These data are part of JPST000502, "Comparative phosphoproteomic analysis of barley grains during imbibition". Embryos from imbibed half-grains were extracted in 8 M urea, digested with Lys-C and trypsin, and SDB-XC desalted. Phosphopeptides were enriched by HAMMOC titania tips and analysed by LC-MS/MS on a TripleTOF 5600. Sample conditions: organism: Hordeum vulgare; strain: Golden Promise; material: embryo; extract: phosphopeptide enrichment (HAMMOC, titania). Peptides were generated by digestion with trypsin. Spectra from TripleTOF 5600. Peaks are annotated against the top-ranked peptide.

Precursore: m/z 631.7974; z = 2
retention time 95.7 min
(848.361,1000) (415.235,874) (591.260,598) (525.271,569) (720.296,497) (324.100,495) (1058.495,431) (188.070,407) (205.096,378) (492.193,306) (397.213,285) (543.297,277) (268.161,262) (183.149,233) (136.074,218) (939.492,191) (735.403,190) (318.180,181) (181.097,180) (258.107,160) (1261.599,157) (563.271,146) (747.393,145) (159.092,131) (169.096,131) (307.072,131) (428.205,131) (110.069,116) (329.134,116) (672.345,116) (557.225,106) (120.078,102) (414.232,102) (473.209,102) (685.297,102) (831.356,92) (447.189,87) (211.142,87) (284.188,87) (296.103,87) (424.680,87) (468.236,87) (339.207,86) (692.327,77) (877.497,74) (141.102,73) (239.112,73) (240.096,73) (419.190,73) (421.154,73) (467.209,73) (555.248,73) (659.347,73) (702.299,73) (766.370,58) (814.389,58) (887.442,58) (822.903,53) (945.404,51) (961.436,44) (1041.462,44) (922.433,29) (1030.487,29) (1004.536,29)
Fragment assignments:
136.074  Y immonium
141.102  int(PA-CO)
159.092  W immonium
169.096  int(PA)
183.149  int(PL-CO)
205.096  y1
211.142  int(PL)
240.096  int(EQ-H2O)
258.107  int(EQ)
296.103  a2
318.180  y2
324.100  b2
415.235  y3
421.154  b3
492.193  b4
543.297  y4
591.260  b5
672.345  y5
702.299  b6-H2O
720.296  b6
848.361  b7
939.492  y8
945.404  b8
1041.462  b9-NH3
1058.495  b9
Call: YC[Carbamidomethyl]PAVEQPLW
Confidence: high
PTMs: carbamidomethylation on C2
Calculated monoisotopic mass: 1261.5801 Da
Matched intensity: 59%
Cleavages seen: 8 of 9
Peptide ends: one end was not made by the enzyme
Stretches of unproven order: Y1-C2